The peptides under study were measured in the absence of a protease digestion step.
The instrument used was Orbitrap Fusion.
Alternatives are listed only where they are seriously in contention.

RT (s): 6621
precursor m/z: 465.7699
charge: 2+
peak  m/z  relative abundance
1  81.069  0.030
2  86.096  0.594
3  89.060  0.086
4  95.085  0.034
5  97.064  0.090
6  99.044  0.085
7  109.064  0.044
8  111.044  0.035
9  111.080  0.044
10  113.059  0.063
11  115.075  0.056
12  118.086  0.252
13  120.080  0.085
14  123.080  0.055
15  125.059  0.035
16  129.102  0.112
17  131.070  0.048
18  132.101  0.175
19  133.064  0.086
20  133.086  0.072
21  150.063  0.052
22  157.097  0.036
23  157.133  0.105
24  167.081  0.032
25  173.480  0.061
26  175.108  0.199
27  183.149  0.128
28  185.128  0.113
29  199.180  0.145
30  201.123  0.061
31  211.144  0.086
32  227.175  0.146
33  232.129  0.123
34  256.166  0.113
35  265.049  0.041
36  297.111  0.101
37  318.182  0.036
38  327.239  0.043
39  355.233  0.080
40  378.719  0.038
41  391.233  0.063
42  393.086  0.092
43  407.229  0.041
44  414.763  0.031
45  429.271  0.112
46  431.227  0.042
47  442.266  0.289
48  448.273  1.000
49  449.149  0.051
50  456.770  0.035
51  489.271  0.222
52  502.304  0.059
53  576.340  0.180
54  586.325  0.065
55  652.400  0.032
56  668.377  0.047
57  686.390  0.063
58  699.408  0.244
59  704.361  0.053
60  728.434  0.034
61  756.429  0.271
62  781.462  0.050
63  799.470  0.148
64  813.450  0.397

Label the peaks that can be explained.
y1 = 118.086 | y2 = 175.108 | y3 = 232.129 | y5 = 442.266 | y7 = 704.361 | b2 = 227.175 | b4 = 489.271 | b5 = 586.325 | b6 = 699.408 | b7 = 756.429 | b8 = 813.450 | y2-H2O = 157.097 | a2 = 199.180 | a7 = 728.434 | int. PL-CO = 183.149 | int. PL = 211.144 | immonium L/I = 86.096 | immonium F = 120.080

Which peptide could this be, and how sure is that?
LLFDPLGGV [99%]
Looks chimeric with: ALAVFPSLL, charge 2, m/z 465.79; its peaks: y1 = 132.101 | b2 = 185.128 | b3 = 256.166 | b4 = 355.233 | y4 = 429.271 | b5 = 502.304 | y5 = 576.340 | b7 = 686.390 | b8 = 799.470